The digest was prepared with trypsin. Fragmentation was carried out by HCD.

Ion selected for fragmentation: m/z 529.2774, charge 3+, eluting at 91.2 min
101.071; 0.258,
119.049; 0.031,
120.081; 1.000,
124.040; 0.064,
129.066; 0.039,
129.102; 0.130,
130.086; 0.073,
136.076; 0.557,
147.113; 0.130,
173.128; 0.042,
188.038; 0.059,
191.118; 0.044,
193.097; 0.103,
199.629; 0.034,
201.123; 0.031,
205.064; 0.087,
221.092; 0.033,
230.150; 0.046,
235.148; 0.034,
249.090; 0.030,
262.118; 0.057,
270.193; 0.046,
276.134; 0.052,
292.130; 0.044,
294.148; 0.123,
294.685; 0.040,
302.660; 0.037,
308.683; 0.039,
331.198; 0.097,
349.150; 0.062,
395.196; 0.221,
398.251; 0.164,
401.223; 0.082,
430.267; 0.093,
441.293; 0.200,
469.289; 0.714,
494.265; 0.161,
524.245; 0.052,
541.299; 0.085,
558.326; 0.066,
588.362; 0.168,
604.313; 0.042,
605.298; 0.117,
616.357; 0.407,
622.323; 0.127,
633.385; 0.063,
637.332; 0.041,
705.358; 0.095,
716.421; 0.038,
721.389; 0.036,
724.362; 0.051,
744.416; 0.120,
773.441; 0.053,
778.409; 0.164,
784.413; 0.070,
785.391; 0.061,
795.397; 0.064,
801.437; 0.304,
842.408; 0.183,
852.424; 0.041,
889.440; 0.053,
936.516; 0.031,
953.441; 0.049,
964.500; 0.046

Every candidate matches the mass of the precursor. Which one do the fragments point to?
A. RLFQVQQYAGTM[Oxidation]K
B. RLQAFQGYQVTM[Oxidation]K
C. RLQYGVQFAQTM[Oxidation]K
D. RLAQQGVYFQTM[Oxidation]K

B, sequence RLQAFQGYQVTM[Oxidation]K. The b and y ions that match come to 4 for A, 18 for B, 6 for C and 6 for D.

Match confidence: 99%
Matched peaks: y1 147.113 | y2 294.148 | y3 395.196 | y4 494.265 | y5 622.323 | y6 785.391 | y7 842.408 | b2 270.193 | b3 398.251 | b3(2+) 199.629 | b4 469.289 | b4(2+) 235.148 | b5 616.357 | b5(2+) 308.683 | b6 744.416 | b7 801.437 | b7(2+) 401.223 | b8 964.500 | y1-H2O 129.102 | y1-NH3 130.086 | y2-CH4SO 230.150 | y3-CH4SO 331.198 | y4-CH4SO 430.267 | y5-CH4SO 558.326 | y5-H2O 604.313 | y5-NH3 605.298 | y5-H2O(2+) 302.660 | y6-CH4SO 721.389 | y7-CH4SO 778.409 | y8-NH3 953.441 | b3-NH3(2+) 191.118 | b7-NH3 784.413 | a4 441.293 | a5 588.362 | a6 716.421 | a7 773.441 | int(VT-CO) 173.128 | int(GY-CO) 193.097 | int(VT) 201.123 | int(GY) 221.092 | int(TM[Oxidation]) 249.090 | int(FQ) 276.134 | int(YQ) 292.130 | int(QGY) 349.150 | imm. Q 101.071 | imm. F 120.081 | imm. Y 136.076